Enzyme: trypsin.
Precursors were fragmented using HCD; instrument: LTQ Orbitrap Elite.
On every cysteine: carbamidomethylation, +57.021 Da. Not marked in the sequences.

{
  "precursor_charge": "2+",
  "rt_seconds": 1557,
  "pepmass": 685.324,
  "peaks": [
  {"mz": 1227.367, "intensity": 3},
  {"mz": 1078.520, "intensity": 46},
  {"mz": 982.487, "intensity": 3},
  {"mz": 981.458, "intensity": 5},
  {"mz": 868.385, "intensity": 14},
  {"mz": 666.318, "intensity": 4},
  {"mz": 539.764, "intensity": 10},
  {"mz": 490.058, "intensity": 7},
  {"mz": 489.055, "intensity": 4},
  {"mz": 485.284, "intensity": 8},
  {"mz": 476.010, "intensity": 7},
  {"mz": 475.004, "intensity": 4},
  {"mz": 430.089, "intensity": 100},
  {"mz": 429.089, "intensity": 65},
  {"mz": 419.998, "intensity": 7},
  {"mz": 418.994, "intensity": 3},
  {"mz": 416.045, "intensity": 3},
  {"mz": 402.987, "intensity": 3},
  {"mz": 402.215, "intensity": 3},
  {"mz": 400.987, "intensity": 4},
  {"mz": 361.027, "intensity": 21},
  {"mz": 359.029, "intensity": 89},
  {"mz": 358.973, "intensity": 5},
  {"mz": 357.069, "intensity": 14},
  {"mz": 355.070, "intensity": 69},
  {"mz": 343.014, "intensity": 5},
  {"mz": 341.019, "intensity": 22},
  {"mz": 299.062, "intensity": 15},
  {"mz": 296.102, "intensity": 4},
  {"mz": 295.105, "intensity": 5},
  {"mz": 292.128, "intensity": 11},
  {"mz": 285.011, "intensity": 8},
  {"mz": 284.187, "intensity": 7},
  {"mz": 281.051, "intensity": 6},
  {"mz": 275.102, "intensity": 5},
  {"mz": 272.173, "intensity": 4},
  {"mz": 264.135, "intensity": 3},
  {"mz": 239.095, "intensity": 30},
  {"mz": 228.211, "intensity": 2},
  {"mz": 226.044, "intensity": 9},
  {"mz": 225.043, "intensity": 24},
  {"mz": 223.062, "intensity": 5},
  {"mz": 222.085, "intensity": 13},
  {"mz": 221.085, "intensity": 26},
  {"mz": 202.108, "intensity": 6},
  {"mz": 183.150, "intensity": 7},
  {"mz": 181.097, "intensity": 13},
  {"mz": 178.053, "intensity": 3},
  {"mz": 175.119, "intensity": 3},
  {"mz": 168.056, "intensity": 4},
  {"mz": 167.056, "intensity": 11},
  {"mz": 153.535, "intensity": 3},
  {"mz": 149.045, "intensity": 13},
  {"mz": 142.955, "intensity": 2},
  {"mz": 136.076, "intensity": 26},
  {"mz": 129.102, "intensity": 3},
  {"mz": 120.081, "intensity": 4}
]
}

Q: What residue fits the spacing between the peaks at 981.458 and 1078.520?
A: The gap comes to 97.062. The residue that fits is proline (P), residue mass 97.053.

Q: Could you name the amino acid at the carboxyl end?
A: R, arginine.

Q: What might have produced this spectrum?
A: YQPLSDYEAQR, very high, 98%

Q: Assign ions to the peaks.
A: imm(Y) 136.076 | y1 175.119 | a2 264.135 | b2-NH3 275.102 | b2 292.128 | y9++ 539.764 | y5 666.318 | y7 868.385 | y8 981.458 | y9 1078.520

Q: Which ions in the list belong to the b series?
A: b2.

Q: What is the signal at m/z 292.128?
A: Assignment for m/z 292.128: b2, i.e. the first 2 residues (YQ), charge 1+.

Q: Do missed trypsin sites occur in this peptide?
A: Missed sites: 0.